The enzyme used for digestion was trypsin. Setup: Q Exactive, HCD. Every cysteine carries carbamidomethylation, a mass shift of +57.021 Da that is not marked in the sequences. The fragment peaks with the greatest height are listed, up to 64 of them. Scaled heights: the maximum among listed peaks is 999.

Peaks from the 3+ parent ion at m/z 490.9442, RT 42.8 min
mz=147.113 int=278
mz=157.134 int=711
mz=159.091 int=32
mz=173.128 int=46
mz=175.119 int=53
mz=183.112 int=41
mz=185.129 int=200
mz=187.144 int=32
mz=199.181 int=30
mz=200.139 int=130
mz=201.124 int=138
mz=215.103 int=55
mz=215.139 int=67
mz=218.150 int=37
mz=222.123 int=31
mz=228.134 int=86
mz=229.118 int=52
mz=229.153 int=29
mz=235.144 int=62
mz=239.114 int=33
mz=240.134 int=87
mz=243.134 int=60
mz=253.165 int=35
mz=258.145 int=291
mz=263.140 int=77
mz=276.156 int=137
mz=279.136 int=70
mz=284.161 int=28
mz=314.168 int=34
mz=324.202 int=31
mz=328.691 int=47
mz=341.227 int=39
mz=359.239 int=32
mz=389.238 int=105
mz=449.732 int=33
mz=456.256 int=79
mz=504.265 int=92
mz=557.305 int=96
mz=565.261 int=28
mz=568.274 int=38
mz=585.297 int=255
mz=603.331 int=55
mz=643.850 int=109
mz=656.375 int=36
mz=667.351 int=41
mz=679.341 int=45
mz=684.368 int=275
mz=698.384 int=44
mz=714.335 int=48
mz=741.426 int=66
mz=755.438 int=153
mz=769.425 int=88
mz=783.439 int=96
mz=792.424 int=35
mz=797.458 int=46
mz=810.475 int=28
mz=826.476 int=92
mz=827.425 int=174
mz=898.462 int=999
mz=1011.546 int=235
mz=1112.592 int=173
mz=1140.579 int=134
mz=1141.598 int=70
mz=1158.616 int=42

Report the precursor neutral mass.
Computed: 1469.811 Da. Method: (m/z − 1.00728) × 3.

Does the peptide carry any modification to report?
The answer is no.

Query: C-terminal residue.
It is lysine (K).

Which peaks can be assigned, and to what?
147.113 y1
276.156 y2
389.238 y3
504.265 y4
603.331 y5
643.850 y11 2+
185.129 b2
769.425 b7
258.145 y2-H2O
157.134 a2
741.426 a7
314.168 internal-VVD
341.227 internal-ALR
456.256 internal-ALRD

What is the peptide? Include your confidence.
ALALRDEVVDLEK
Estimated confidence: confident, 99%
Alternative assignments: none in contention

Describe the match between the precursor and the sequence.
Theoretical m/z 490.9436; mass error +1.2 ppm.

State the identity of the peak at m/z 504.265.
m/z 504.265 is y4: the last 4 residues (DLEK), charge 1+.

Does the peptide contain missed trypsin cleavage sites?
No cut occurred after R5, so the count is 1.